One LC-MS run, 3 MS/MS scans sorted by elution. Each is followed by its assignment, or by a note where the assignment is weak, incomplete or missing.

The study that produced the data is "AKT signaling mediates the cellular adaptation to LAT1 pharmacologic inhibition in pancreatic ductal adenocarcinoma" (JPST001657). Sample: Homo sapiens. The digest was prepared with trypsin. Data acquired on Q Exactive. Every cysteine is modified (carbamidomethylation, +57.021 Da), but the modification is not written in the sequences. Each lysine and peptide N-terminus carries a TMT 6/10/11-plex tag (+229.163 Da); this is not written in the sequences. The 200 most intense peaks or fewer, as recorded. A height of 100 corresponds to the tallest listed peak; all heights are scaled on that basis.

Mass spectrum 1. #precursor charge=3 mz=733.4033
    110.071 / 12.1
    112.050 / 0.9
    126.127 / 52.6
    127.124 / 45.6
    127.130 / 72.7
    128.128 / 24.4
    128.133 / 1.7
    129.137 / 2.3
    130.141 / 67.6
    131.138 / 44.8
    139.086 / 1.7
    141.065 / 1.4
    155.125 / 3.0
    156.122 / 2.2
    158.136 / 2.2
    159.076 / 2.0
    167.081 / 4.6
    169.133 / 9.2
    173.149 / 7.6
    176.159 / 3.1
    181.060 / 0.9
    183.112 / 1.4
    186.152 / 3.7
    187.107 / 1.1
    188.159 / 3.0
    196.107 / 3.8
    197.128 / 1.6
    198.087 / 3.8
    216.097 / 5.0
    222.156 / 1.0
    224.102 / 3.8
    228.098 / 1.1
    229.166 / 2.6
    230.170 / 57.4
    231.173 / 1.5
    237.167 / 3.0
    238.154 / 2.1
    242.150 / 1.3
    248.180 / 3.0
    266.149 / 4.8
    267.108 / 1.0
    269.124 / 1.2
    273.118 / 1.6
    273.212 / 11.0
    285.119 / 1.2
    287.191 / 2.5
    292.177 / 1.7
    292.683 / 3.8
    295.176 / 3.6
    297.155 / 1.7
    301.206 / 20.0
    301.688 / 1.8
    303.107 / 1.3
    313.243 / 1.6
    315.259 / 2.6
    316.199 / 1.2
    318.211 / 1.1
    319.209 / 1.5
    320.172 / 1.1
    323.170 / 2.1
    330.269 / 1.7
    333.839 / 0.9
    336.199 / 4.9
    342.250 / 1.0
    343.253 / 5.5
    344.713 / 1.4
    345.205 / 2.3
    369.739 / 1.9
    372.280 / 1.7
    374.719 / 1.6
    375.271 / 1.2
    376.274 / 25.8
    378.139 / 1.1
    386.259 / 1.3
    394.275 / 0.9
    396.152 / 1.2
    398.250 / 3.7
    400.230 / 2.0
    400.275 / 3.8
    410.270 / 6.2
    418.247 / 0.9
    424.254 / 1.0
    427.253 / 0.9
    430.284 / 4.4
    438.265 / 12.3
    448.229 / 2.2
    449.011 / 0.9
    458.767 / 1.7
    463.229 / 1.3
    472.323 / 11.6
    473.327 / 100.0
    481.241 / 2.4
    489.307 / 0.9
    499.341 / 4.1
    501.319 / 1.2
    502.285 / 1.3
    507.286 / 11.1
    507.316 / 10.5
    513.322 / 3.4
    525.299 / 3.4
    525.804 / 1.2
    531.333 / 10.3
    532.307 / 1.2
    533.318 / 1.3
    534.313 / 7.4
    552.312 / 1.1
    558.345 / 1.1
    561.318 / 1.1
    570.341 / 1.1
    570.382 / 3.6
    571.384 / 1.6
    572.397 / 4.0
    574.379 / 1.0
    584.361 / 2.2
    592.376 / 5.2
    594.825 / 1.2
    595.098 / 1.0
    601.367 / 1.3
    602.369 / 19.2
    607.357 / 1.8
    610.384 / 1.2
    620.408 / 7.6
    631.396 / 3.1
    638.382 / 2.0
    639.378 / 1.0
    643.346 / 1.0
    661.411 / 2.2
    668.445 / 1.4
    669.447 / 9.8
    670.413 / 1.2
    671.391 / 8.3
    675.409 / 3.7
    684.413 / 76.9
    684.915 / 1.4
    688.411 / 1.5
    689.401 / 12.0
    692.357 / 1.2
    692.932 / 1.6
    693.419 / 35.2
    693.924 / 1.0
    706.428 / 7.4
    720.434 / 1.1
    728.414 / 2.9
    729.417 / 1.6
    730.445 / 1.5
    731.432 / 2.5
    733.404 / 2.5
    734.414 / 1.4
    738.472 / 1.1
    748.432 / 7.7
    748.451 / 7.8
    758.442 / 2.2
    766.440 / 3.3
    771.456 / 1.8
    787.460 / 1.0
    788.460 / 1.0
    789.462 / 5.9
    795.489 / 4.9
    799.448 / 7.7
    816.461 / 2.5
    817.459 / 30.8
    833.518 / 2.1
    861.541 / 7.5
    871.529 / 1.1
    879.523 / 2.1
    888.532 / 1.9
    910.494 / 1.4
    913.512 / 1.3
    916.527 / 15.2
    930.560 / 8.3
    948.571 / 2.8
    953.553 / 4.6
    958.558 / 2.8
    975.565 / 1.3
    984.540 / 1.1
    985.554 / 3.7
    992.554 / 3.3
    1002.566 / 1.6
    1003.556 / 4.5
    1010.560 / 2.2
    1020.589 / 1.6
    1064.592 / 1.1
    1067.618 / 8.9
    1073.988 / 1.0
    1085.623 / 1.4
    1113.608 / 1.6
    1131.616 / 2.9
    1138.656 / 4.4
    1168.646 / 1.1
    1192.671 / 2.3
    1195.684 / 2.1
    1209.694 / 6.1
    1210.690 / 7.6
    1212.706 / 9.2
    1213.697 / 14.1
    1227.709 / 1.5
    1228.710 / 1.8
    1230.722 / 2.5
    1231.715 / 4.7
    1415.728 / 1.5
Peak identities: none made
Interpretation: unknown

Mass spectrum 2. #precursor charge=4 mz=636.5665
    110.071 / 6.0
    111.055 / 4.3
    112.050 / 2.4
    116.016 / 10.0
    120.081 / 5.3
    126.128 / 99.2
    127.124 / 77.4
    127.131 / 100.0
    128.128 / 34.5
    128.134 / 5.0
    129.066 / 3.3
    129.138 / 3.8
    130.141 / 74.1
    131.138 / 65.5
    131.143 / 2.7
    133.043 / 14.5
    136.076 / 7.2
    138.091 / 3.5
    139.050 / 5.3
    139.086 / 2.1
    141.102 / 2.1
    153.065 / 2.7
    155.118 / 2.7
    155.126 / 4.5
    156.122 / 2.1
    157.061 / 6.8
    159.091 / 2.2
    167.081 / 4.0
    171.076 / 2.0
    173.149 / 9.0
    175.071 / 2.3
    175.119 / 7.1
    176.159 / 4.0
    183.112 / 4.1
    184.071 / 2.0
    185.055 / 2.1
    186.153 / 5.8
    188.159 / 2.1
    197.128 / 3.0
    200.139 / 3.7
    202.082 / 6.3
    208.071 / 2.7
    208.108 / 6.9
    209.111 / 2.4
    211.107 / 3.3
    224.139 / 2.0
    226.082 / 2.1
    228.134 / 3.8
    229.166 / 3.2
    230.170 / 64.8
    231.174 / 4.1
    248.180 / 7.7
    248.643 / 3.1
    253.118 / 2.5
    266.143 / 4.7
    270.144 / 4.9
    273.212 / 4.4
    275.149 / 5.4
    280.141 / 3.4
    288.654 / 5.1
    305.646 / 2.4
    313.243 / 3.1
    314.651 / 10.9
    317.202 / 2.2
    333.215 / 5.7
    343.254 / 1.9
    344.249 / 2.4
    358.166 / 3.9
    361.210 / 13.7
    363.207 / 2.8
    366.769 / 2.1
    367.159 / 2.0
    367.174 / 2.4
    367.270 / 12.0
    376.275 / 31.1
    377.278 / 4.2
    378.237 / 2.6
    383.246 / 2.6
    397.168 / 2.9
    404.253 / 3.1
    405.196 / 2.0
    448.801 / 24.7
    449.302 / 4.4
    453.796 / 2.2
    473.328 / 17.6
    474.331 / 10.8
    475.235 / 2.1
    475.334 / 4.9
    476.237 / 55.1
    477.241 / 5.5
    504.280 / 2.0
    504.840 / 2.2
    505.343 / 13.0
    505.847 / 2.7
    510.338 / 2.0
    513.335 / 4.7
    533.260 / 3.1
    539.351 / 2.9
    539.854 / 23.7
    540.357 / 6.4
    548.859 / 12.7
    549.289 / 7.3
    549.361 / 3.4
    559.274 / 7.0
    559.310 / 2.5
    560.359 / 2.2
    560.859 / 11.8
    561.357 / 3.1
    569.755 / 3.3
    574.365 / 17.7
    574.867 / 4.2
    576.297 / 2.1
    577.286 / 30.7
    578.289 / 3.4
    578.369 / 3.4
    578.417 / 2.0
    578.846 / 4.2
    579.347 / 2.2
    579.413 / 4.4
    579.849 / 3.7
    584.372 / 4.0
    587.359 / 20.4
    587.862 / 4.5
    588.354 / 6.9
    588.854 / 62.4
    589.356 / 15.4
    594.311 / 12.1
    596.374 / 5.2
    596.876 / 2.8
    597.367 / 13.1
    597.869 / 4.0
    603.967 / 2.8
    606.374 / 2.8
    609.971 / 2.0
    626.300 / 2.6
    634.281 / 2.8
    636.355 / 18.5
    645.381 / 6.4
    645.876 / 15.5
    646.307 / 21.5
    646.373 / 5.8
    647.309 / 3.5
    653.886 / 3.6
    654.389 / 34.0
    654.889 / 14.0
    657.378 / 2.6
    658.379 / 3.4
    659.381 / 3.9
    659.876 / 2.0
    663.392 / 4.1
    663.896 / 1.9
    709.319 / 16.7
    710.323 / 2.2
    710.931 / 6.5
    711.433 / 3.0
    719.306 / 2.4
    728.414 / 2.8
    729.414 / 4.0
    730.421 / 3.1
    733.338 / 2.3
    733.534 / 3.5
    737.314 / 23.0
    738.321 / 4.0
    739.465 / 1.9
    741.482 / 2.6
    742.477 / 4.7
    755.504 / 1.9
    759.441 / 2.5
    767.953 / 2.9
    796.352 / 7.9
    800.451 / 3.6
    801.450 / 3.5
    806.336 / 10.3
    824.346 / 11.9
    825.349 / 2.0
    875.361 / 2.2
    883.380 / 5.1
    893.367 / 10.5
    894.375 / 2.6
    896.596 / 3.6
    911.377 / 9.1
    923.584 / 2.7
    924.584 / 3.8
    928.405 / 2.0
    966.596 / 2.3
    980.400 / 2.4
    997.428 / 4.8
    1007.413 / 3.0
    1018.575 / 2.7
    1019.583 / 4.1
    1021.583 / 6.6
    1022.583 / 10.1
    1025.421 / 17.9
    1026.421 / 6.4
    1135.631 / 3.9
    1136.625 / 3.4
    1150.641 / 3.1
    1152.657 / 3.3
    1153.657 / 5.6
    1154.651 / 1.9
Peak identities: none made
Interpretation: no peptide assigned

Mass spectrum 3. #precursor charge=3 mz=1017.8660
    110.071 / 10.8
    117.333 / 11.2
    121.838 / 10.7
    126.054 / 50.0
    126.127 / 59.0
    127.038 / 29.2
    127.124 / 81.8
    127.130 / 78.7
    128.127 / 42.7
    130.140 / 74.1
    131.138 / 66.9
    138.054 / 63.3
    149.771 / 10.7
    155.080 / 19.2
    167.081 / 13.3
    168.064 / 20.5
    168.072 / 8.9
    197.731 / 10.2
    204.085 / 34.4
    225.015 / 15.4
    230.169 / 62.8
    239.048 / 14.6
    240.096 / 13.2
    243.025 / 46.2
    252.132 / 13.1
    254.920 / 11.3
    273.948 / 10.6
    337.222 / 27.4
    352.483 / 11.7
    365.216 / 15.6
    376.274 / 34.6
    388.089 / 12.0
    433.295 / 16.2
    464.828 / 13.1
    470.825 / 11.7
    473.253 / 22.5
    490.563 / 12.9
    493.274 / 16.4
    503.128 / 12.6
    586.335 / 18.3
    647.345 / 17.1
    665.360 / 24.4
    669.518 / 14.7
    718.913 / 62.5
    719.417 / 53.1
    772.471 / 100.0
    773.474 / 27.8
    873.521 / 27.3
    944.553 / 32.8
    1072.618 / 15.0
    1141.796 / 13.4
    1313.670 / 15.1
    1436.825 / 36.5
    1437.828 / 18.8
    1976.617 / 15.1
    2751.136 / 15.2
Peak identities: 126.127 [tag reporter] | 127.124 [tag reporter] | 127.130 [tag reporter] | 128.127 [tag reporter] | 130.140 [tag reporter] | 131.138 [tag reporter] | 230.169 [tag ion] | 252.132 [internal PPG] | 365.216 [internal LPPG] | 376.274 [y1] | 433.295 [y2] | 473.253 [b3-H3PO4] | 493.274 [internal PPGLQ] | 586.335 [b4-H3PO4] | 718.913 [y12²⁺] | 719.417 [y12²⁺ isotope] | 772.471 [y5] | 773.474 [y5 isotope] | 873.521 [y6] | 944.553 [y7] | 1072.618 [y8] | 1436.825 [y12] | 1437.828 [y12 isotope]
Interpretation: SSS[Phospho]LNSTDSGSGLLPPGLQATPELGK - speculative; else SS[Phospho]SLNSTDSGSGLLPPGLQATPELGK - speculative; else SSSLNS[Phospho]TDSGSGLLPPGLQATPELGK - speculative; else S[Phospho]SSLNSTDSGSGLLPPGLQATPELGK - speculative